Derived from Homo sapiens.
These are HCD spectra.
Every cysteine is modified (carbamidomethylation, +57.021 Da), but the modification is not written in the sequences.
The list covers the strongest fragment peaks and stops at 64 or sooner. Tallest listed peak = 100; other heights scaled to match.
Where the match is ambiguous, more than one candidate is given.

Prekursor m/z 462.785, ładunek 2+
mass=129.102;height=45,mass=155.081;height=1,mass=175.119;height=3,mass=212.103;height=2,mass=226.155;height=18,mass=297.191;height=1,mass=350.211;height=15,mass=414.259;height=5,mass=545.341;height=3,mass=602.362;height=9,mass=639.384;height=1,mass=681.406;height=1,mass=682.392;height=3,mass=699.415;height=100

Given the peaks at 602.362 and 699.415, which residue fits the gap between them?
The step is 97.053; proline (P) has residue mass 97.053 and matches it.

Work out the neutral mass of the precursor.
Result 923.555 Da; calc: (m/z − 1.00728) × 2.

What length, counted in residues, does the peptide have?
Number of residues: 9.

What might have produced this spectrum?
PKPGGLSLR (confidence 99%)

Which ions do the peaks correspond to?
175.119 y1 | 545.341 y5 | 602.362 y6 | 699.415 y7 | 350.211 y7++ | 414.259 y8++ | 226.155 b2 | 681.406 y7-H2O | 682.392 y7-NH3 | 155.081 internal PG | 212.103 internal PGG

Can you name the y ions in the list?
y1, y5, y6, y7 and y8.

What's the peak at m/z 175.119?
The ion at m/z 175.119 is y1, corresponding to the last residue (R), charge 1+.

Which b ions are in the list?
b2.

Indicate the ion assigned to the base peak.
m/z 699.415 is due to y7, that is, the last 7 residues (PGGLSLR), charge 1+.